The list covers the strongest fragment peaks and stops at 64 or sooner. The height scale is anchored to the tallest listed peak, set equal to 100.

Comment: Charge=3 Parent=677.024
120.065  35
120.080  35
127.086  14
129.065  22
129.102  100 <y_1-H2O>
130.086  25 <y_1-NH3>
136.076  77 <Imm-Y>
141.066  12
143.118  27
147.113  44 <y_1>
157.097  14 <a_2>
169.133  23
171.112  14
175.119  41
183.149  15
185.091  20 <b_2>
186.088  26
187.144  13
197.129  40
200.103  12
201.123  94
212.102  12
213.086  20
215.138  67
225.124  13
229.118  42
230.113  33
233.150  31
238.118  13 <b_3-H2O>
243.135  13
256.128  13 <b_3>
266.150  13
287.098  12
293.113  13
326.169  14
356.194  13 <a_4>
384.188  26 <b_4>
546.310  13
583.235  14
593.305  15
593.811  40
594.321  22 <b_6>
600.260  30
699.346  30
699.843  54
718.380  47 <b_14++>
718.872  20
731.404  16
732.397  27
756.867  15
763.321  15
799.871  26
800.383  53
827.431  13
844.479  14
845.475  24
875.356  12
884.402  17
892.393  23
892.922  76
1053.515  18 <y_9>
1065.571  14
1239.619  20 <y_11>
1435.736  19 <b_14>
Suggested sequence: PSAQPLPVSVSDEKYANVK
Certainty: 90%
Runners-up: nothing close
Elemental formula: C90H145N23O30 | Explained intensity: 27% | Backbone bonds with an ion: 8 of 18 | Protein: Methionine aminotransferase BCAT4 (BCAT4, Q9LE06) | Measured neutral mass: 2028.050 Da | Peptide ends: one end was not made by the enzyme | Stretches of unproven order: P1-S2, P5-L6, P7-V8, S9-V10, S11-K14, Y15-V18

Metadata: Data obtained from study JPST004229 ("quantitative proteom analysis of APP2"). The origin of the sample is Arabidopsis thaliana. The protease here was trypsin. Acquisition details: instrument Orbitrap Exploris 480, fragmentation HCD.